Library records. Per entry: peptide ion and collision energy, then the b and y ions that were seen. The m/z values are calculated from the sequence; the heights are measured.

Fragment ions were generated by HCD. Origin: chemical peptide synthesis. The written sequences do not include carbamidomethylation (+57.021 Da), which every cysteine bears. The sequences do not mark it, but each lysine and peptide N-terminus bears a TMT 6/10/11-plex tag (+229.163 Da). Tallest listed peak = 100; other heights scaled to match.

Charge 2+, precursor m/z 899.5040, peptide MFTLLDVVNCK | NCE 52
361.211  100 "b1"
376.276  12 "y1"
508.279  46 "b2"
536.306  8 "y2"
609.327  33 "b3"
650.349  5 "y3"
722.411  10 "b4"
749.418  2 "y4"
835.495  3 "b5"
950.522  10 "b6"

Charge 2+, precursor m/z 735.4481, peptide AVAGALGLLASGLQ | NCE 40
147.076  42 "y1"
260.160  9 "y2"
301.207  8 "b1"
317.182  1 "y3"
400.276  13 "b2"
404.214  2 "y4"
471.313  10 "b3"
528.334  15 "b4"
599.371  44 "b5"
712.456  18 "b6"
769.477  100 "b7"
882.561  38 "b8"
995.645  7 "b9"
1066.682  2 "b10"

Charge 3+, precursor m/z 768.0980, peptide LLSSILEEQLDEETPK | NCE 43
237.168  6 "y2²⁺"
343.254  18 "b1"
376.276  31 "y1"
456.338  16 "b2"
473.328  100 "y2"
543.370  18 "b3"
574.376  17 "y3"
630.402  56 "b4"
703.419  8 "y4"
743.486  61 "b5"
832.461  6 "y5"
856.570  30 "b6"
947.488  7 "y6"
985.613  20 "b7"
1060.572  2 "y7"
1114.656  8 "b8"
1242.714  3 "b9"

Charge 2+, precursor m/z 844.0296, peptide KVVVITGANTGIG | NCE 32
189.123  9 "y2"
246.145  2 "y3"
347.193  5 "y4"
461.235  2 "y5"
549.886  51 "b6²⁺"
578.397  80 "b7²⁺"
587.428  21 "b1"
613.915  100 "b8²⁺"
670.937  99 "b9²⁺"
686.497  17 "b2"
690.342  1 "y8"
721.461  35 "b10²⁺"
749.971  51 "b11²⁺"
785.565  31 "b3"
806.514  9 "b12²⁺"
884.633  40 "b4"
997.717  31 "b5"
1098.765  14 "b6"
1155.786  12 "b7"
1226.824  16 "b8"
1340.867  7 "b9"
1498.936  2 "b11"

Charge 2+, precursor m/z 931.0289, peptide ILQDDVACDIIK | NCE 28
343.254  80 "b1"
376.276  100 "y1"
456.338  45 "b2"
489.360  32 "y2"
584.397  25 "b3"
602.444  82 "y3"
699.424  50 "b4"
717.471  11 "y4"
759.905  3 "y11²⁺"
814.451  54 "b5"
877.501  15 "y5"
913.519  23 "b6"
948.539  22 "y6"
984.556  13 "b7"
1047.607  27 "y7"
1144.587  5 "b8"
1162.634  24 "y8"
1259.614  28 "b9"
1277.661  9 "y9"
1372.698  8 "b10"
1485.782  11 "b11"
1518.803  13 "y11"

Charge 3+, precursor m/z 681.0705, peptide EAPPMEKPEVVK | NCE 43
359.213  100 "b1"
376.276  41 "y1"
430.250  59 "b2"
475.344  19 "y2"
527.303  10 "b3"
574.413  10 "y3"
579.387  7 "y6²⁺"
621.352  6 "b7²⁺"
643.908  2 "y7²⁺"
703.455  4 "y4"
709.428  2 "y8²⁺"
734.400  6 "b9²⁺"
755.396  3 "b5"
757.954  8 "y9²⁺"
783.934  2 "b10²⁺"
800.508  35 "y5"
806.481  12 "y10²⁺"
841.999  3 "y11²⁺"
884.439  7 "b6"
1157.766  1 "y6"

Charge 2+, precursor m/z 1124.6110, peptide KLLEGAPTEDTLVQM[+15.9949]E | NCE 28
148.060  7 "y1"
295.096  56 "y2"
423.154  70 "y3"
522.223  24 "y4"
587.428  12 "b1"
634.903  3 "b8²⁺"
635.307  6 "y5"
699.424  10 "b9²⁺"
700.512  8 "b2"
736.355  7 "y6"
756.937  49 "b10²⁺"
807.461  67 "b11²⁺"
813.596  12 "b3"
851.382  2 "y7"
864.003  99 "b12²⁺"
913.537  100 "b13²⁺"
942.639  28 "b4"
977.567  62 "b14²⁺"
999.660  9 "b5"
1051.084  17 "b15²⁺"
1070.697  54 "b6"
1167.750  1 "b7"
1178.525  13 "y10"
1268.798  4 "b8"
1306.583  3 "y12"
1397.840  7 "b9"
1512.867  9 "b10"
1613.915  5 "b11"
1726.999  9 "b12"
1826.068  13 "b13"

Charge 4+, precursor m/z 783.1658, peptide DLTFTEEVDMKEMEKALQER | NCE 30
175.119  27 "y1"
304.162  1 "y2"
345.197  15 "b1"
432.220  1 "y3"
458.281  7 "b2"
487.303  10 "y6²⁺"
545.304  1 "y4"
551.825  3 "y7²⁺"
559.329  10 "b3"
573.999  4 "y10³⁺"
616.341  3 "y5"
617.345  24 "y8²⁺"
617.679  100 "y11³⁺"
656.022  7 "y12³⁺"
681.866  6 "y9²⁺"
689.044  18 "y13³⁺"
706.397  7 "b4"
732.059  12 "y14³⁺"
775.073  3 "y15³⁺"
807.445  6 "b5"
808.755  6 "y16³⁺"
838.774  4 "b15³⁺"
857.778  7 "y17³⁺"
860.495  3 "y10²⁺"
862.453  7 "b16³⁺"
884.466  3 "b11²⁺"
891.461  6 "y18³⁺"
900.148  4 "b17³⁺"
926.015  6 "y11²⁺"
929.155  6 "y19³⁺"
936.488  7 "b6"
942.834  6 "b18³⁺"
948.987  6 "b12²⁺"
983.529  10 "y12²⁺"
985.848  21 "b19³⁺"
1033.063  4 "y13²⁺"
1065.530  10 "b7"
1079.028  3 "b14²⁺"
1097.584  3 "y14²⁺"
1162.106  3 "y15²⁺"
1212.629  3 "y16²⁺"
1279.625  13 "b9"

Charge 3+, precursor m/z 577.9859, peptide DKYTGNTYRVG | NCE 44
175.108  13 "y2"
331.209  12 "y3"
345.197  60 "b1"
351.731  18 "b2²⁺"
433.263  22 "b3²⁺"
483.787  20 "b4²⁺"
494.272  22 "y4"
512.297  42 "b5²⁺"
569.319  100 "b6²⁺"
595.320  9 "y5"
619.843  37 "b7²⁺"
694.380  21 "y10²⁺"
701.374  14 "b8²⁺"
766.384  26 "y7"
867.432  23 "y8"
1030.495  15 "y9"

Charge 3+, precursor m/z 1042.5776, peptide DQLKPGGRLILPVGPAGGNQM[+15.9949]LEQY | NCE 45
182.081  65 "y1"
345.197  100 "b1"
472.302  33 "b4²⁺"
473.256  77 "b2"
586.340  41 "b3"
655.901  45 "b8²⁺"
712.443  36 "b9²⁺"
768.985  65 "b10²⁺"
825.527  62 "b11²⁺"
874.053  35 "b12²⁺"
923.588  37 "b13²⁺"
943.598  65 "b4"
952.098  46 "b14²⁺"
1036.143  9 "b16²⁺"
1064.654  16 "b17²⁺"
1093.165  13 "b18²⁺"
1150.186  17 "b19²⁺"

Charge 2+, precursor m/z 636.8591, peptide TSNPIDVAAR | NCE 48
175.119  100 "y1"
246.156  13 "y2"
266.148  1 "y5²⁺"
317.193  14 "y3"
331.218  28 "b1"
416.262  91 "y4"
418.250  24 "b2"
531.289  9 "y5"
532.293  81 "b3"
629.346  5 "b4"
644.373  1 "y6"
741.425  8 "y7"
742.430  5 "b5"
855.468  1 "y8"
857.457  21 "b6"
942.500  3 "y9"
1098.599  1 "b9"